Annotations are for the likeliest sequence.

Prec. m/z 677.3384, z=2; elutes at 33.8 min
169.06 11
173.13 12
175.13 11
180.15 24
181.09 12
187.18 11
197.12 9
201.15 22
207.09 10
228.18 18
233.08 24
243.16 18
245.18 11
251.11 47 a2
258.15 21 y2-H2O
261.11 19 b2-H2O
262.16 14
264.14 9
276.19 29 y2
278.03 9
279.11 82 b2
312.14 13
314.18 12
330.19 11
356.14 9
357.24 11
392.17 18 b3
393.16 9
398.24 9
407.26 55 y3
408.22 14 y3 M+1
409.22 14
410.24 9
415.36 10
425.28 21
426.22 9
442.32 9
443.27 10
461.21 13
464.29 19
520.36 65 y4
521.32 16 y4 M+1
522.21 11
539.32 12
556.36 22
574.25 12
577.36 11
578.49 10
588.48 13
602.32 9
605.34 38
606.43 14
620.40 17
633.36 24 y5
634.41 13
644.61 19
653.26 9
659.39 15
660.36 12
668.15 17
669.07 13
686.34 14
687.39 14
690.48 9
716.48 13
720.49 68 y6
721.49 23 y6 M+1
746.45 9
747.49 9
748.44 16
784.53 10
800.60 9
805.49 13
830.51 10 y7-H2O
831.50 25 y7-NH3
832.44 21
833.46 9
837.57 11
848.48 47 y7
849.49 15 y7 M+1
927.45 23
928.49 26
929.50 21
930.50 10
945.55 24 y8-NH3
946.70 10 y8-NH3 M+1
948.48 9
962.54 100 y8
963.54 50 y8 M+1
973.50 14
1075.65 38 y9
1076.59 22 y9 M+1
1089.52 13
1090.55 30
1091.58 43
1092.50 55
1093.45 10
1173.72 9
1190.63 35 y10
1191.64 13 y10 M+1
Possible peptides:
1. YDINQSILMEK (99%)
Calculated monoisotopic mass: 1352.6646 Da
Error: -1.7 ppm
Bonds covered: 9 of 10
Measured neutral mass: 1352.662 Da
Residues the ladder does not order: E10-K11

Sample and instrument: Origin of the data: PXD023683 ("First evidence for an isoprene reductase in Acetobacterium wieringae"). Sample details: organism: enrichment culture (Acetobacterium wieringae and Comamonas sp.); material: cells; medium: H2/bicarbonate minimal medium; treatment: isoprene; time: 10 days. The proteins were cleaved with trypsin. The peptide ions were fragmented by HCD; the mass spectrometer was Orbitrap Fusion Lumos. Fragment masses are of low resolution, good to about 0.5 m/z.